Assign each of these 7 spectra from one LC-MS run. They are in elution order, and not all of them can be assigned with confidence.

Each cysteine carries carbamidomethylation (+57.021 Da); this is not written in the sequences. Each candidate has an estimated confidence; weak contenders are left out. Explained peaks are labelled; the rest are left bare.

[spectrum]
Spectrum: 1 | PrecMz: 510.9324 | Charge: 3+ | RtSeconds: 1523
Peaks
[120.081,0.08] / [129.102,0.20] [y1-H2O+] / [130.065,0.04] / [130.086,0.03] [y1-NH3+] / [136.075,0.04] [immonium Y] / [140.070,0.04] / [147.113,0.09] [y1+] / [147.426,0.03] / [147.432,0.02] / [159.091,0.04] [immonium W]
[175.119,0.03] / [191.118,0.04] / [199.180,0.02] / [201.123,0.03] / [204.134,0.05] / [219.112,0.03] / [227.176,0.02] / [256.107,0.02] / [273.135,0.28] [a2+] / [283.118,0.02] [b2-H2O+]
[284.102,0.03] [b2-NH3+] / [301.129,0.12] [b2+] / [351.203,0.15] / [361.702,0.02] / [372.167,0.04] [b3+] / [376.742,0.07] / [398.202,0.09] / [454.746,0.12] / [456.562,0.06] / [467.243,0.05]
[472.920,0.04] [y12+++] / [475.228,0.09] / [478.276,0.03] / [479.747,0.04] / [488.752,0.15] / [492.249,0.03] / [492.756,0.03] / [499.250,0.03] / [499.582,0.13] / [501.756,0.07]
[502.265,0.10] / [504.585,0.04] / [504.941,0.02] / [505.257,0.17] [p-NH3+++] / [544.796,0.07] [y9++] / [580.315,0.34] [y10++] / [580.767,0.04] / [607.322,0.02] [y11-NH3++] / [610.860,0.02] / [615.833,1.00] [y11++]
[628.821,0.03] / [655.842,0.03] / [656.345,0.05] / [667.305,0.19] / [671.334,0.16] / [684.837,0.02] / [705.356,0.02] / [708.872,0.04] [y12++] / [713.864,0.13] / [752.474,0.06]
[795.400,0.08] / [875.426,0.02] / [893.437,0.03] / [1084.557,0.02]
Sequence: NWAANRPPNTYVK (probable, 90%)
Theoretical neutral mass: 1529.7739 Da | Precursor neutral mass: 1529.775 Da | Residues the ladder does not order: N5-V12

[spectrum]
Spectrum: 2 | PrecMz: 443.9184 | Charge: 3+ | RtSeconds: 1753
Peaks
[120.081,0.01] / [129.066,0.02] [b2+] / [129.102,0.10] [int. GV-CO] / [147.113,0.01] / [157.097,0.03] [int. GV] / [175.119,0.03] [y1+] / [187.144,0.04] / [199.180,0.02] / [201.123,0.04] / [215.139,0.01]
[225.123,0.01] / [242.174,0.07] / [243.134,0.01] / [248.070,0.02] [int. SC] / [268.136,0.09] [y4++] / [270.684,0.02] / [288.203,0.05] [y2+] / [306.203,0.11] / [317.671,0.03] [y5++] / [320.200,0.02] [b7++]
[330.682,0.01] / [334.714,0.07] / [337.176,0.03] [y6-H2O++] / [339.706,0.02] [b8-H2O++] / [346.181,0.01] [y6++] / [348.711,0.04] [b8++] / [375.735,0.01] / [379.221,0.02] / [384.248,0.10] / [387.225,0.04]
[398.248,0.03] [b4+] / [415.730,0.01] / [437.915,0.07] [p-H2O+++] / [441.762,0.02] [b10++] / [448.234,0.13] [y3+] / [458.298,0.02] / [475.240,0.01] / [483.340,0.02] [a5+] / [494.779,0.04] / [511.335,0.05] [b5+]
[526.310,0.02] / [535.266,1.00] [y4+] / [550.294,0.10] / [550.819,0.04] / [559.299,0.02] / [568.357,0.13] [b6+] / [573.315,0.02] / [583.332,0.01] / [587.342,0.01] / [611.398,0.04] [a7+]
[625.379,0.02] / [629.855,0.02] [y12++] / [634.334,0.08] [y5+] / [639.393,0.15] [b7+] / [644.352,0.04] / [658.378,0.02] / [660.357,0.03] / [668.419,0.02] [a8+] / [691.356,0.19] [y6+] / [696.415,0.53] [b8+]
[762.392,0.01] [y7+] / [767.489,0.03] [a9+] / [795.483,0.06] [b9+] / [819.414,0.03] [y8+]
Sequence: AGRLLGAGVSCIR (secure, 99%)
Theoretical neutral mass: 1328.7347 Da | Precursor neutral mass: 1328.733 Da | Residues the ladder does not order: R3-L4

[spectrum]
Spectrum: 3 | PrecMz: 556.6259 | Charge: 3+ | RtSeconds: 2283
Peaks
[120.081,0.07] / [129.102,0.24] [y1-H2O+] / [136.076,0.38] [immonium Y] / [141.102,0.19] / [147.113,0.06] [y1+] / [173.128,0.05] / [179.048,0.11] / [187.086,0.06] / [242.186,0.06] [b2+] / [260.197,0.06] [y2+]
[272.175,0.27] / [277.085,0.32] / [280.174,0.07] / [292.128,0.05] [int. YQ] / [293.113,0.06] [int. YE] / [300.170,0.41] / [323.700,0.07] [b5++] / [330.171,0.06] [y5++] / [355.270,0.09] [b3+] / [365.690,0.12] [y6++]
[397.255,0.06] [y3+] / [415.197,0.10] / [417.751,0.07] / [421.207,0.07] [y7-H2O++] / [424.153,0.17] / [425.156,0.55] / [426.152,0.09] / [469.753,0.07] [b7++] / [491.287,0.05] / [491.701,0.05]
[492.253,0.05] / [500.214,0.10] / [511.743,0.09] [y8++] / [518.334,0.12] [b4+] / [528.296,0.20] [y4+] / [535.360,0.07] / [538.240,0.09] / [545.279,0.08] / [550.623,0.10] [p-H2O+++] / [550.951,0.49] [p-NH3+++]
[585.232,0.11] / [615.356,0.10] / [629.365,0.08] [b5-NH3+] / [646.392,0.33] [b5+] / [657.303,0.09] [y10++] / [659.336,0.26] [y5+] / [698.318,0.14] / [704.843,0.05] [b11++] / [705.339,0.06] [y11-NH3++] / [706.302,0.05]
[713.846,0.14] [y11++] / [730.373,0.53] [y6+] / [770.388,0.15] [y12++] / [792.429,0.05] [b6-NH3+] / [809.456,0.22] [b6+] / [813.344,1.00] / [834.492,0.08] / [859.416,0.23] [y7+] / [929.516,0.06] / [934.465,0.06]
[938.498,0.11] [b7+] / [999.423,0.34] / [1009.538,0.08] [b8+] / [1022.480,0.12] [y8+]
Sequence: KLLYQYEAMMHLK (secure, 99%)
Theoretical neutral mass: 1666.8575 Da | Precursor neutral mass: 1666.856 Da | Residues the ladder does not order: none

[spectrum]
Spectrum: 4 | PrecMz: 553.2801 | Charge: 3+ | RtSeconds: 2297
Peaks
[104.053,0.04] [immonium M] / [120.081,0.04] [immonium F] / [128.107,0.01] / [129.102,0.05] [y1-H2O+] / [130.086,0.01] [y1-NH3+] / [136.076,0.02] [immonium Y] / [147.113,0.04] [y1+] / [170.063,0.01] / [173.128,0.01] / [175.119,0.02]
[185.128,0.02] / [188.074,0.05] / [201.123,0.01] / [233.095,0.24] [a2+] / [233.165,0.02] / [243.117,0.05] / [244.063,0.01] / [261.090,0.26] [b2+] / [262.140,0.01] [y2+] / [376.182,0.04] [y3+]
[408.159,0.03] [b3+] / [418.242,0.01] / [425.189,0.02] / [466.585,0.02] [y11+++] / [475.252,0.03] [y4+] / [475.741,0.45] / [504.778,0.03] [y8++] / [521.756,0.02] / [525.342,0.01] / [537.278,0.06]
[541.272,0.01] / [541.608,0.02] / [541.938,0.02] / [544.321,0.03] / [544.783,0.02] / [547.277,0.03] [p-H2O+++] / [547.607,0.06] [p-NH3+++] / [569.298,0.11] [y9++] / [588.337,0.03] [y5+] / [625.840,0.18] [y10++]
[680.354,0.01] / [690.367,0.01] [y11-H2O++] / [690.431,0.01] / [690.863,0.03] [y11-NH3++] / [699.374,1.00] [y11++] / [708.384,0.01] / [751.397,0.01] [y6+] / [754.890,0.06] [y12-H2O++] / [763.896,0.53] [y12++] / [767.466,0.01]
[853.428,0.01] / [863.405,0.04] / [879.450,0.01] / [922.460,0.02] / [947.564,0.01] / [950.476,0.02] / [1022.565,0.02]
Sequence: MEFLERTYLVNDK (secure, 99%)
Theoretical neutral mass: 1656.8181 Da | Precursor neutral mass: 1656.818 Da | Residues the ladder does not order: R6-T7

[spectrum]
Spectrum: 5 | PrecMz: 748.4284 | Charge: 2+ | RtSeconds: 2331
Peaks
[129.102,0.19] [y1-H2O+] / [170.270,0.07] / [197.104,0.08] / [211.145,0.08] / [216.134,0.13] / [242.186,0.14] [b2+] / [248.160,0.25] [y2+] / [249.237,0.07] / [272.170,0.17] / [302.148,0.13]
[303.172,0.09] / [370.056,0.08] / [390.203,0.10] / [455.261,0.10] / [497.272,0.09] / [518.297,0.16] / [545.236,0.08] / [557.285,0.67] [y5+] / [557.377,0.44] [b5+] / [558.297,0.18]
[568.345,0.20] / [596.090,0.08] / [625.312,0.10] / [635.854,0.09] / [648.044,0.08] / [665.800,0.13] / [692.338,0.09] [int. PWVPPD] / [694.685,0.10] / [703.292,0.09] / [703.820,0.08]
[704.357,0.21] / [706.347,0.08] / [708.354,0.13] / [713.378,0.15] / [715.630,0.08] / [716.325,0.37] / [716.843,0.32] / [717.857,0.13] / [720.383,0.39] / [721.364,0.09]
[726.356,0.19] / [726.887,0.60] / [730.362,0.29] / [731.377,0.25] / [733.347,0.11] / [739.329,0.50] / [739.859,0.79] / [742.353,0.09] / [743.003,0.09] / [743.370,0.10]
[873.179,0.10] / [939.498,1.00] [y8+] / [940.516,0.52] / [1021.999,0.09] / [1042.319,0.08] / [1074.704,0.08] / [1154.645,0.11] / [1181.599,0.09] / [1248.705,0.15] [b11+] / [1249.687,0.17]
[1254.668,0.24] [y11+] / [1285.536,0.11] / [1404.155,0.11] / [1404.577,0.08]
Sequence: LKTTLPWVPPDTK (favoured, 80%)
Precursor neutral mass: 1494.842 Da

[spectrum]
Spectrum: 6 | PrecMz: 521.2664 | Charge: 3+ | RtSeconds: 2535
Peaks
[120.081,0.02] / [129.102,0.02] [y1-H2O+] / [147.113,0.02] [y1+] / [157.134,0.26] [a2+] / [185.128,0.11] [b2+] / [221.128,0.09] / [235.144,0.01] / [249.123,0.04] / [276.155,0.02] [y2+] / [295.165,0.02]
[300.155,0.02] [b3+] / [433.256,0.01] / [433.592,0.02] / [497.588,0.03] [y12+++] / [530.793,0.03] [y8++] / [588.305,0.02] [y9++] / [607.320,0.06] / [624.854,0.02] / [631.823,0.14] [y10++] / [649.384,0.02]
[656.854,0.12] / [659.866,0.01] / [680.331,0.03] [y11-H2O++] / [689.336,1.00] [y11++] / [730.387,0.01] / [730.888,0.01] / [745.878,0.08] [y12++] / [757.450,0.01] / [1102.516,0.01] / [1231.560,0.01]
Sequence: ALDSDLWSRLEEK (secure, 99%)
Theoretical neutral mass: 1560.7784 Da | Precursor neutral mass: 1560.777 Da | Residues the ladder does not order: L6-E11

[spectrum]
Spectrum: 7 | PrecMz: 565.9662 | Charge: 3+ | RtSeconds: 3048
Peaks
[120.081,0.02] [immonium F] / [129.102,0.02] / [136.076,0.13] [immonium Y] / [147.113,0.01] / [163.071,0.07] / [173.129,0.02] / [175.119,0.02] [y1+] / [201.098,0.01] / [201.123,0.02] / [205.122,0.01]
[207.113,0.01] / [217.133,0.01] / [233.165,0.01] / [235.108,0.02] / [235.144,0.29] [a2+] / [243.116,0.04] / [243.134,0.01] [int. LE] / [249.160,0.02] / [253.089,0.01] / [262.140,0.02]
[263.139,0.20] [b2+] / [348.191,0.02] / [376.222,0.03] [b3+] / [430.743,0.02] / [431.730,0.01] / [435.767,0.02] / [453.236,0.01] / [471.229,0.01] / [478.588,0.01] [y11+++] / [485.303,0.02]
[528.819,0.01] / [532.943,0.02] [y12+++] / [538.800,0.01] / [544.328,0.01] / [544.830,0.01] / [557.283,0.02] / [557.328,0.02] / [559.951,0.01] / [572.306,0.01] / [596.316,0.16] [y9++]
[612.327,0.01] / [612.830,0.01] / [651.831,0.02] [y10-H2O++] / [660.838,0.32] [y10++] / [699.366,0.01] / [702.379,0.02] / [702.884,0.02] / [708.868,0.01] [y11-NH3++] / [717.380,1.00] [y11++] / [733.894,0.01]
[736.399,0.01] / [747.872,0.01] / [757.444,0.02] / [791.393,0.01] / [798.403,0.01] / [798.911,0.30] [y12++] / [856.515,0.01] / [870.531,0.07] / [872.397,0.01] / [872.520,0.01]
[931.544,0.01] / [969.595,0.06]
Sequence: VYLEGEFVEWLRR (probable, 90%)
Theoretical neutral mass: 1694.8780 Da | Precursor neutral mass: 1694.877 Da | Residues the ladder does not order: G5-R12

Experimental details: The experiment used HCD for fragmentation. No biological sample was used; the peptides were synthesised.